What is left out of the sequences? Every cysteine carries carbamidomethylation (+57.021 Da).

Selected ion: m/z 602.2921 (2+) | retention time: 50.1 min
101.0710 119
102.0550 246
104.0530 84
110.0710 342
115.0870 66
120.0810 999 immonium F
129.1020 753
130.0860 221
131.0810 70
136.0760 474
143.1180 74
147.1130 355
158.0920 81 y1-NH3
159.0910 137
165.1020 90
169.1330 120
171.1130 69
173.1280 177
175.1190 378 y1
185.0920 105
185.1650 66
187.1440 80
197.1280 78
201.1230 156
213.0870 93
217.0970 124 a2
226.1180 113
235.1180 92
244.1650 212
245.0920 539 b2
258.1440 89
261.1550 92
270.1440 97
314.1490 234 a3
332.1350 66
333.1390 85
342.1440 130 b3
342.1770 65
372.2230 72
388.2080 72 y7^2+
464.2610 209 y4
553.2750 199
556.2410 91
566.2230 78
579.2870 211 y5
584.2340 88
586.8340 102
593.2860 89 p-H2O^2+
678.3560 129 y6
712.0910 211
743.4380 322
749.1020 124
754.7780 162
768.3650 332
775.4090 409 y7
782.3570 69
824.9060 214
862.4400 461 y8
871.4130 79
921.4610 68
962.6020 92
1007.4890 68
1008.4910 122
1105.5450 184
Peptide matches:
* N(-nh3)FPSPVDAAFR, likely, 75%
Neutral mass: 1202.570 Da

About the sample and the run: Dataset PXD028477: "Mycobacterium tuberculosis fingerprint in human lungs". The study's record names Homo sapiens and Mycobacterium tuberculosis H37Rv. Enzyme: trypsin. The instrument used was Q Exactive HF-X.